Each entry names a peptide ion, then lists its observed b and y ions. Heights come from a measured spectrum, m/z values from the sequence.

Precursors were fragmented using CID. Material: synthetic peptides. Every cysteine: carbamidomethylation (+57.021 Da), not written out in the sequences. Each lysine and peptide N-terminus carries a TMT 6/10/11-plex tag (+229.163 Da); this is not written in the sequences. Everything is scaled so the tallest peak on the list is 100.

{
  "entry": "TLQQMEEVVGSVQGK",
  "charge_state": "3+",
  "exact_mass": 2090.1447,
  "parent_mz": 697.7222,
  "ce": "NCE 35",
  "mass_to_charge": [374.232,376.276,402.742,433.297,444.302,452.277,561.356,566.332,572.361,630.854,660.424,747.456,804.478,824.432,831.460,903.546,960.502,1002.615,1089.545,1188.613,1287.682],
  "i": [1.7,22.4,1.7,56.9,1.7,3.4,100.0,1.7,3.4,5.2,12.1,8.6,17.2,1.7,5.2,8.6,1.7,3.4,6.9,5.2,5.2],
  "annotation": ["y_5++","y_1","y_6++","y_2","b_2","y_7++","y_3","y_9++","b_3","y_10++","y_4","y_5","y_6","y_13++","b_5","y_7","b_6","y_8","b_7","b_8","b_9"]
}

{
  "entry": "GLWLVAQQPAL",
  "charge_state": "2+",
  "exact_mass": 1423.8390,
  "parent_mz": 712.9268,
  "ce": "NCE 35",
  "mass_to_charge": [300.192,400.276,428.250,556.309,586.355,627.346,699.439,726.414,798.508,839.499,869.545,997.603,1025.578,1125.662],
  "i": [43.0,5.0,13.0,9.0,4.0,35.0,11.0,6.0,49.0,3.0,18.0,30.0,2.0,100.0],
  "annotation": ["y_3","b_2","y_4","y_5","b_3","y_6","b_4","y_7","b_5","y_8","b_6","b_7","y_9","b_8"]
}

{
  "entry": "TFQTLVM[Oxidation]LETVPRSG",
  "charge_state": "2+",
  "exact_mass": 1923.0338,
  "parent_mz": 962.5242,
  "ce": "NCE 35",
  "mass_to_charge": [416.225,616.341,745.384,820.477,881.492,919.545,925.008,1179.665,1308.707],
  "i": [33.3,66.7,66.7,66.7,33.3,66.7,100.0,33.3,33.3],
  "annotation": ["y_4","y_6","y_7","b_5","b_13++","b_6","b_14++","b_8","b_9"]
}

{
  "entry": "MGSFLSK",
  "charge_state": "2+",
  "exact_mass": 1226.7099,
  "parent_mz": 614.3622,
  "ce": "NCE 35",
  "mass_to_charge": [361.211,362.234,376.276,418.232,463.308,505.264,576.392,652.333,723.460,765.417,810.492,852.449,867.514],
  "i": [38.0,6.0,46.0,20.0,66.0,35.0,49.0,43.0,41.0,46.0,33.0,27.0,100.0],
  "annotation": ["b_1","y_4++","y_1","b_2","y_2","b_3","y_3","b_4","y_4","b_5","y_5","b_6","y_6"]
}

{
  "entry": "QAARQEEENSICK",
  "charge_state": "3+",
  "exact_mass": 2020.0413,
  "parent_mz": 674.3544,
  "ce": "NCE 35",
  "mass_to_charge": [268.657,328.706,358.229,376.276,392.735,429.266,457.256,500.303,521.778,536.306,586.299,619.300,643.320,649.390,656.404,686.836,736.422,743.378,761.380,796.899,823.394,832.417,850.465,913.505,979.508,1042.548,1108.551,1171.590,1237.593,1365.652,1372.665,1485.750],
  "i": [4.4,13.3,13.3,22.2,2.2,11.1,31.1,13.3,40.0,100.0,75.5,8.9,66.7,42.2,86.7,48.9,24.4,31.1,2.2,13.3,15.6,68.9,35.5,2.2,15.6,4.4,13.3,6.7,2.2,2.2,2.2,4.4],
  "annotation": ["y_2++","b_4++","b_1","y_1","b_5++","b_2","b_6++","b_3","b_7++","y_2","b_8++","y_8++","b_9++","y_3","b_4","b_10++","y_4","b_11++","y_10++","y_11++","b_12++","y_12++","y_5","b_6","y_6","b_7","y_7","b_8","y_8","y_9","b_10","b_11"]
}

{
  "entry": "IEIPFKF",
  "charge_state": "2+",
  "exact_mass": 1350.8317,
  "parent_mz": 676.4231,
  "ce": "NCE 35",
  "mass_to_charge": [343.254,384.236,440.778,472.297,505.300,523.344,585.381,593.884,670.413,767.465,829.502,880.549,1009.592],
  "i": [22.0,1.0,2.0,72.0,4.0,10.0,65.0,97.0,3.0,100.0,4.0,27.0,31.0],
  "annotation": ["b_1","y_4++","y_5++","b_2","y_6++","y_2","b_3","b_6++","y_3","y_4","b_5","y_5","y_6"]
}

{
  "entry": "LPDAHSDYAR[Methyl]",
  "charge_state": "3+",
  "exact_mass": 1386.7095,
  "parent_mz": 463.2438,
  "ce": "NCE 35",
  "mass_to_charge": [189.135,343.254,382.219,417.199,423.235,425.735,483.248,523.239,538.262,555.334,564.780,600.298,625.294,626.371],
  "i": [1.0,3.0,13.0,100.0,3.0,6.0,4.0,3.0,5.0,57.0,2.0,1.0,18.0,20.0],
  "annotation": ["y_1","b_1","b_5++","y_7++","y_3","b_6++","b_7++","y_9++","y_4","b_3","b_8++","b_9++","y_5","b_4"]
}

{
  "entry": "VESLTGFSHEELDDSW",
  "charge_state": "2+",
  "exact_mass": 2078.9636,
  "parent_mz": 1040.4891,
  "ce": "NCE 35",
  "mass_to_charge": [329.239,458.281,545.313,594.317,635.267,658.397,711.794,723.359,759.445,764.310,768.336,779.901,811.852,816.466,837.415,876.373,893.352,894.928,938.444,963.535,1030.411,1050.567,1117.443,1187.626,1316.668,1321.533,1422.581,1445.711,1622.697,1751.740],
  "i": [1.9,5.8,3.8,7.7,3.8,28.9,1.9,75.0,36.5,11.5,7.7,42.3,3.8,13.5,61.5,7.7,9.6,100.0,48.1,38.5,9.6,23.1,19.2,13.5,17.3,5.8,3.8,7.7,1.9,1.9],
  "annotation": ["b_1","b_2","b_3","b_9++","y_5","b_4","y_12++","b_11++","b_5","y_6","y_13++","b_12++","y_14++","b_6","b_13++","y_15++","y_7","b_14++","b_15++","b_7","y_8","b_8","y_9","b_9","b_10","y_11","y_12","b_11","y_14","y_15"]
}

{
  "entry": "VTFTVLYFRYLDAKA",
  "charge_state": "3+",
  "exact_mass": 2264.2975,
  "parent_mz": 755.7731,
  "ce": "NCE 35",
  "mass_to_charge": [329.239,430.286,447.313,518.350,533.316,577.355,606.851,633.377,678.402,678.898,688.382,744.924,777.471,794.458,816.971,844.982,874.485,890.555,909.524,918.516,969.040,1053.618,1200.687,1747.962],
  "i": [3.0,2.0,3.0,39.0,1.0,3.0,1.0,8.0,4.0,9.0,2.0,2.0,6.0,1.0,2.0,3.0,100.0,10.0,8.0,5.0,25.0,8.0,1.0,1.0],
  "annotation": ["b_1","b_2","y_2","y_3","y_7++","b_3","y_8++","y_4","b_4","b_9++","y_9++","y_10++","b_5","y_11++","b_11++","y_12++","b_12++","b_6","y_6","y_13++","y_14++","b_7","b_8","b_12"]
}

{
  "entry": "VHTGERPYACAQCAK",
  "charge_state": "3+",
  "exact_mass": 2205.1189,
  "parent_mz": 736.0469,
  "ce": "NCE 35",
  "mass_to_charge": [329.239,376.276,377.208,447.313,455.259,466.298,483.739,567.345,585.317,607.344,620.835,624.367,649.315,700.851,727.366,753.409,791.887,800.399,806.439,820.398,870.922,880.414,909.510,915.932,939.451,966.470,1006.563,1037.507,1297.623],
  "i": [16.0,10.0,2.0,11.0,8.0,9.0,2.0,5.0,4.0,23.0,12.0,4.0,5.0,73.0,21.0,9.0,2.0,12.0,8.0,17.0,34.0,8.0,5.0,5.0,100.0,7.0,1.0,3.0,9.0],
  "annotation": ["b_1","y_1","b_5++","y_2","b_6++","b_2","y_6++","b_3","b_8++","y_3","b_9++","b_4","y_9++","b_10++","y_10++","b_5","y_11++","b_12++","y_5","y_12++","y_13++","b_13++","b_6","b_14++","y_14++","y_6","b_7","y_7","y_9"]
}

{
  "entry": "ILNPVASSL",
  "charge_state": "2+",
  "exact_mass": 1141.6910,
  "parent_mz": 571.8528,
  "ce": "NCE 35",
  "mass_to_charge": [219.134,306.166,343.254,377.203,456.338,687.367,766.502,800.451,837.540,924.572],
  "i": [40.0,24.0,32.0,24.0,100.0,8.0,60.0,4.0,76.0,92.0],
  "annotation": ["y_2","y_3","b_1","y_4","b_2","y_7","b_5","y_8","b_6","b_7"]
}

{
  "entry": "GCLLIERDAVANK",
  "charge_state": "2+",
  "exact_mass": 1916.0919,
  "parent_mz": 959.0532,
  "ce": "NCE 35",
  "mass_to_charge": [287.192,376.276,447.222,490.319,501.798,536.313,560.306,561.356,566.320,593.826,622.862,629.345,660.424,673.390,679.404,714.398,731.461,735.946,771.419,786.474,815.961,846.488,915.517,1002.589,1071.618,1131.632,1186.645,1244.716,1257.682,1356.751,1357.800,1427.788,1470.884,1541.831,1630.915],
  "i": [2.0,20.0,14.0,17.0,8.0,1.0,16.0,33.0,1.0,7.0,1.0,5.0,11.0,32.0,8.0,10.0,100.0,6.0,22.0,24.0,10.0,22.0,64.0,30.0,16.0,11.0,96.0,15.0,8.0,23.0,21.0,13.0,4.0,13.0,2.0],
  "annotation": ["b_1","y_1","b_2","y_2","y_7++","b_7++","b_3","y_3","y_8++","b_8++","y_9++","b_9++","y_4","b_4","y_10++","b_11++","y_5","y_11++","b_12++","b_5","y_12++","y_6","b_6","y_7","b_7","y_8","b_8","y_9","b_9","b_10","y_10","b_11","y_11","b_12","y_12"]
}

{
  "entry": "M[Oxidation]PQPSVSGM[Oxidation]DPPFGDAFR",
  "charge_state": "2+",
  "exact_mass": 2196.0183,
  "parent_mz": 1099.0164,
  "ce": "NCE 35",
  "mass_to_charge": [377.206,393.224,602.317,906.447,910.917,1291.586,1312.563,1595.716,1804.808,1820.827],
  "i": [2.3,3.5,2.3,100.0,2.3,50.0,1.2,2.3,2.3,3.5],
  "annotation": ["b_1","y_3","b_3","y_8","y_17++","b_10","y_12","y_15","b_15","y_17"]
}